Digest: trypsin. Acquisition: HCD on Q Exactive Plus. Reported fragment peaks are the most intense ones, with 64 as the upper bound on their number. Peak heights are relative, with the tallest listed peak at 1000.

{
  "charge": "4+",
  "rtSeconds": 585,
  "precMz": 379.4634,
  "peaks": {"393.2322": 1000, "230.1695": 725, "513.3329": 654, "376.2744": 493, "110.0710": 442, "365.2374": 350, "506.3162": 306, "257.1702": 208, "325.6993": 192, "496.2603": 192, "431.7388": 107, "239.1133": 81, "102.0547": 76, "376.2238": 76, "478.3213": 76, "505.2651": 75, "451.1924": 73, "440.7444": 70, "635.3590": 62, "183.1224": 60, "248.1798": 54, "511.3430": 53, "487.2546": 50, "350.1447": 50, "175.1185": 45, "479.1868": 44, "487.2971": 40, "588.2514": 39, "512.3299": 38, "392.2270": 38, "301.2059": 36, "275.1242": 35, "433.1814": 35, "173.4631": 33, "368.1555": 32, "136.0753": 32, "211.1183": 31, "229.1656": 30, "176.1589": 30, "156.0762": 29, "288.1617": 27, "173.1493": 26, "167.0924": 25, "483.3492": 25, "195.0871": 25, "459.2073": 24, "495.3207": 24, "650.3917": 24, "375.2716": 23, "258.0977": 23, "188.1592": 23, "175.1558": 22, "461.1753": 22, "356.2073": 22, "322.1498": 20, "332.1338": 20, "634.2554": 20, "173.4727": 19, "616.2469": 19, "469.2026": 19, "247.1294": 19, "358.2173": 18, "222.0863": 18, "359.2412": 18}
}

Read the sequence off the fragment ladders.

The uncharged mass of the precursor at m/z 379.4634 (4+) is 1513.824 Da.

With water plus a proton (19.018) as the starting point, the y ladder from the C-terminus reads:
y1 376.2744: +357.2566 = K(+229.16)
y2 513.3329: +137.0585 = H
y3 650.3917: +137.0588 = H
Delta mass, final y ion to intact peptide (MH+): 864.44 = a gap, not read here

b ions read from the N-terminal end; the starting point is a proton (1.007):
b1 393.2322: +392.2249 = Y with the terminal +229.16
b2 506.3162: +113.0840 = L/I
b3 635.3590: +129.0428 = E

Across the two ladders, b 635.3590 to the complement of y 650.3917: 230.09 = a gap (could be E + T, in either order)

From these steps alone: (tmt)-YLE<230.09>HHK(tmt). L is written for L/I.

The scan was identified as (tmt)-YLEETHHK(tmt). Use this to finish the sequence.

ET weighs 230.090, for the gap of 230.09.
Whole peptide: calculated 1513.829 Da, measured 1513.824.

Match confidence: high
Fragment ions:
393.2322: b(1)
230.1695: whole tag
513.3329: y(2)
376.2744: y(1)
110.0710: imm(H)
365.2374: a(1)
506.3162: b(2)
257.1702: y(2)++
325.6993: y(3)++
496.2603: y(6)-H2O++
431.7388: y(5)-H2O++
239.1133: internal TH
102.0547: imm(E)
376.2238: y(4)++
478.3213: a(2)
505.2651: y(6)++
440.7444: y(5)++
635.3590: b(3)
350.1447: internal ETH-H2O
275.1242: internal HH
368.1555: internal ETH
136.0753: imm(Y)
211.1183: internal TH-CO
495.3207: y(2)-H2O
650.3917: y(3)
247.1294: internal HH-CO